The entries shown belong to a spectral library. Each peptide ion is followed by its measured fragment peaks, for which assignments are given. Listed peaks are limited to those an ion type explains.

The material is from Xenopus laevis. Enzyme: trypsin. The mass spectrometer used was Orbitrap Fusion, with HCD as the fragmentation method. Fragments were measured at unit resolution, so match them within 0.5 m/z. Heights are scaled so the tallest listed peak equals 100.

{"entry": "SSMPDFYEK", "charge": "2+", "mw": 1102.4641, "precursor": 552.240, "mz_values": [129.08, 136.01, 147.05, 175.05, 276.21, 288.05, 465.25, 586.25, 701.25, 798.33, 799.35, 929.38], "intensity_values": [36, 12, 35, 31, 12, 12, 9, 30, 21, 100, 43, 9], "ion": ["y1-H2O+", "imm. Y", "y1+ or a2+", "b2+", "y2+", "b3-H2O+", "y7++", "y4+", "y5+", "y6+", "y6+ isotope", "y7+"]}
Probability correct: 99%

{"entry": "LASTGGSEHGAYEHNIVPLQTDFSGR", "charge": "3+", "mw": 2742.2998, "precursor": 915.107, "mz_values": [136.09, 175.20, 185.23, 244.17, 355.15, 466.17, 682.35, 685.43, 699.52, 742.35, 756.39, 810.42, 812.98, 862.49, 897.40, 1020.48, 1021.51, 1119.56, 1120.57, 1157.56, 1186.39, 1232.77, 1237.04, 1260.64, 1261.60], "intensity_values": [6, 9, 6, 3, 6, 10, 7, 11, 13, 9, 62, 8, 40, 14, 14, 100, 36, 16, 6, 8, 10, 9, 5, 8, 4], "ion": ["imm. Y", "y1+", "b2+", "a3+", "b4-H2O+", "y4+", "y6+", "b8-H2O+", "b14++", "y13++", "b15++", "y7+", "b16++", "b17++", "b10+", "y9+", "y9+ isotope", "y10+", "y10+ isotope", "y21++", "y22++", "y11+", "y23++", "b13+", "b13+ isotope"]}
Probability correct: 99%

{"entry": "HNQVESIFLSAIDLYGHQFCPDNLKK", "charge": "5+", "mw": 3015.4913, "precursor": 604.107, "mz_values": [120.18, 129.11, 136.17, 348.25, 362.13, 380.16, 479.16, 480.23, 502.22, 560.11, 608.24, 677.22, 695.23, 696.24, 714.35, 725.43, 790.30, 808.30, 839.61, 955.43, 1092.48, 1286.61, 1287.54], "intensity_values": [41, 66, 40, 18, 20, 27, 41, 13, 17, 11, 27, 65, 53, 29, 28, 38, 29, 28, 100, 24, 17, 12, 9], "ion": ["imm. F", "y1-H2O+", "imm. Y", "b6++", "b3-H2O+", "b3+", "b4+", "b4+ isotope", "y4+", "y14+++", "b5+", "b6-H2O+", "b6+", "b6+ isotope", "y6+", "y12++", "b7-H2O+", "b7+", "y14++", "b8+", "y9+", "y11+", "y11+ isotope"]}
Probability correct: 99%